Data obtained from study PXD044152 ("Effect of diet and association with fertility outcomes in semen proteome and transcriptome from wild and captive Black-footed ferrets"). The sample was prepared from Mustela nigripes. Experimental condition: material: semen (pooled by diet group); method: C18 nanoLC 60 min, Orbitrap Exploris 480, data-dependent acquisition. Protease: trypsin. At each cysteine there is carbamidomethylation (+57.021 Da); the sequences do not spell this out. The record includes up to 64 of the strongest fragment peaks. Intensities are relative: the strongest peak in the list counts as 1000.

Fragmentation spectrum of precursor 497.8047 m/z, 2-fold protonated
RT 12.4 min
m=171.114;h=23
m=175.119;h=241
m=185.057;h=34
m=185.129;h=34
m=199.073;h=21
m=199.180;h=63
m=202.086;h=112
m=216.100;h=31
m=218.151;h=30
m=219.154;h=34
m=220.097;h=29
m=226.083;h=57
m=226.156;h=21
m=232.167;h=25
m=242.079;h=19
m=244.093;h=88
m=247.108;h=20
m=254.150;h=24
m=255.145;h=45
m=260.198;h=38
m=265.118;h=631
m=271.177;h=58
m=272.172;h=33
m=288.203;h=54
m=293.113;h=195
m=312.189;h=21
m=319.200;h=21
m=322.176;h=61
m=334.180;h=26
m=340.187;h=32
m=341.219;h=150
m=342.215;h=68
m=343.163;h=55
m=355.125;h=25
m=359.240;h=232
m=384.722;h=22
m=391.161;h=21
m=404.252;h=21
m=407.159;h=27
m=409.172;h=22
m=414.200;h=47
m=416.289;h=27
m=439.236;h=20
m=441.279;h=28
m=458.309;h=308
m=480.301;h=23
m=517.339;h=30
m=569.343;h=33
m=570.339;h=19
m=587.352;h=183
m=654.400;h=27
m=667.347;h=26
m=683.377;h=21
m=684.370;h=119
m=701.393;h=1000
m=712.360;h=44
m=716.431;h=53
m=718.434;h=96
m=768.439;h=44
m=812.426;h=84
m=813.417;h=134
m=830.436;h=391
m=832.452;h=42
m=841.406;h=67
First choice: LLNHLGTVK
Confidence: 0.90
Mods: none
Elemental formula: C45H79N13O12
Monoisotopic mass: 993.5971 Da
Explained intensity: 6%
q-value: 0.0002
Protein match: Lipase I (LIPI, M3YGZ2)
Location: 355-363
Observed mass: 993.595 Da
Peak labels: {"199.18": "a2", "341.22": "b3", "384.72": "y7++", "404.25": "y4", "517.34": "y5", "654.40": "y6", "768.44": "y7"}